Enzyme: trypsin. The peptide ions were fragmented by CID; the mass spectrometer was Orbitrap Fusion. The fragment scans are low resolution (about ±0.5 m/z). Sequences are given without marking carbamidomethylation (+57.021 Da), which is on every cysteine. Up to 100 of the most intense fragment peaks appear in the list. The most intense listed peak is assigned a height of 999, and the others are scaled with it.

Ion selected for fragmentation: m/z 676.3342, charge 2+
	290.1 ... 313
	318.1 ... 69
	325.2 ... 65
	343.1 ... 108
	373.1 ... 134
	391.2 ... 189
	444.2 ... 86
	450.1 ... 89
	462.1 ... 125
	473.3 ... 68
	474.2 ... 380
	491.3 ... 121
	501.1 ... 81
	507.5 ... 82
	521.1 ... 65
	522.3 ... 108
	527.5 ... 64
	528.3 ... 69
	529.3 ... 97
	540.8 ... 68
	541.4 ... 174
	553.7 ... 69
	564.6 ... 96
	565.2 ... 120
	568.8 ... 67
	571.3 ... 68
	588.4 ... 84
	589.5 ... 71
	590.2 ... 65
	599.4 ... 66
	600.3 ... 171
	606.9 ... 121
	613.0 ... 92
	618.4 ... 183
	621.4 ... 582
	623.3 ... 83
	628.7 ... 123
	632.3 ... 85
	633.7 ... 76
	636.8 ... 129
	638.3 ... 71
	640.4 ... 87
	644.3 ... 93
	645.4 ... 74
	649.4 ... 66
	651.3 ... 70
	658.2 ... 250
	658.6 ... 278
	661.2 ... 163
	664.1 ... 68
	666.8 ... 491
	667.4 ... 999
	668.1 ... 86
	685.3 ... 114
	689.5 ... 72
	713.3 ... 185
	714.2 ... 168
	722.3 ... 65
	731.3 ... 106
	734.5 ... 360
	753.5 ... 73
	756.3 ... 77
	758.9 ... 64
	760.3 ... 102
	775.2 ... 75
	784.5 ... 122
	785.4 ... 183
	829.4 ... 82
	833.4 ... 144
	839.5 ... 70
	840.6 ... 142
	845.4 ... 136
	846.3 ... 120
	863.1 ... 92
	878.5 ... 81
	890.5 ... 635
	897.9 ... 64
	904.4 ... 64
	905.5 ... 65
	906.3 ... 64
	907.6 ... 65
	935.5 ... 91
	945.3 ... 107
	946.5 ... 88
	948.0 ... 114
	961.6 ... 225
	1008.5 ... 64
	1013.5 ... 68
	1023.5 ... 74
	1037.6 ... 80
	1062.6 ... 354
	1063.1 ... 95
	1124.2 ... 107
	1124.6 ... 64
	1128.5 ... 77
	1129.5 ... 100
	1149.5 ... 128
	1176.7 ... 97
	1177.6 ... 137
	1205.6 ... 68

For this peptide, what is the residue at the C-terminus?
Arginine, symbol R.

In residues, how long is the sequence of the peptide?
It contains 12 residues.

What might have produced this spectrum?
CETAGVLFALDR
Confidence: 99%

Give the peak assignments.
mz,ion
667.4,precursor-H2O^2
890.5,y8
621.4,y5
474.2,y4
734.5,y6
1062.6,y10
290.1,b2
961.6,y9
391.2,b3
713.3,b7-H2O
618.4,b6
600.3,b6-H2O
833.4,y7
1177.6,b11
373.1,b3-H2O
462.1,b4
491.3,a5
731.3,b7
444.2,b4-H2O
501.1,b5-H2O
878.5,b8

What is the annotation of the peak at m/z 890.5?
mz=890.5; ion=y8; description=the last 8 residues (GVLFALDR), charge 1+

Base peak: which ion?
It is precursor-H2O^2 at m/z 667.4: the whole peptide after loss of water.

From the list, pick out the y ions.
y4, y5, y6, y7, y8, y9 and y10.